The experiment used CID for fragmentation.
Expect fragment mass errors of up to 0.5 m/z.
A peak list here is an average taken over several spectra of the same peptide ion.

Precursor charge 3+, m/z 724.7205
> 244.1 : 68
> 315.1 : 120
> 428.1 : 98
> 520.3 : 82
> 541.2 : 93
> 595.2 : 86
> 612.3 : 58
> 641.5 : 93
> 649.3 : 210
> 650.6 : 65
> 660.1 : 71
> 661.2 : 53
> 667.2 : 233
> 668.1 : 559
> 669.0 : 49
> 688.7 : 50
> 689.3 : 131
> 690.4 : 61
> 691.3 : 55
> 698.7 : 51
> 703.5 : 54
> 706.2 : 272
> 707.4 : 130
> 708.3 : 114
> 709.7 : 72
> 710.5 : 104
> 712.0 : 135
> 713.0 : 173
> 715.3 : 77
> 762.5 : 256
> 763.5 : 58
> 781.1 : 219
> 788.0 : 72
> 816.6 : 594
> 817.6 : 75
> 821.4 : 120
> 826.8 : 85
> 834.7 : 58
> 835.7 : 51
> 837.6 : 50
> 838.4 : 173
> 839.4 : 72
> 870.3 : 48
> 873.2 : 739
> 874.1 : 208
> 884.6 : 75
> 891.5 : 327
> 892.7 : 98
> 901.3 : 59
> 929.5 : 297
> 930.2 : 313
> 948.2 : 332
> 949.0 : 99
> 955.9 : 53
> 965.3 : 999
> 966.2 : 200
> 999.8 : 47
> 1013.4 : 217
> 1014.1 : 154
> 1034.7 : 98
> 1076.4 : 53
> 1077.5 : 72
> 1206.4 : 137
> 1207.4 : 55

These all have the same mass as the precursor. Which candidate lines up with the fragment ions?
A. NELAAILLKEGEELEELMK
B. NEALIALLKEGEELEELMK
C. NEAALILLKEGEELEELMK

Selected: B, NEALIALLKEGEELEELMK. b and y ions matched: 21 for A, 24 for B and 21 for C.

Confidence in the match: 99%
Fragment assignments: [(520.3, "y4"), (649.3, "y5"), (1077.5, "y9"), (1206.4, "y10"), (668.1, "y11++"), (781.1, "y13++"), (816.6, "y14++"), (873.2, "y15++"), (929.5, "y16++"), (965.3, "y17++"), (244.1, "b2"), (315.1, "b3"), (428.1, "b4"), (541.2, "b5"), (612.3, "b6"), (838.4, "b8"), (641.5, "b12++"), (706.2, "b13++"), (826.8, "b15++"), (948.2, "b17++"), (1013.4, "b18++"), (715.3, "y12-H2O++"), (821.4, "b8-NH3"), (762.5, "y6 or b14++"), (891.5, "y7 or b16++"), (839.4, "b8 iso1"), (1207.4, "y10 iso1")]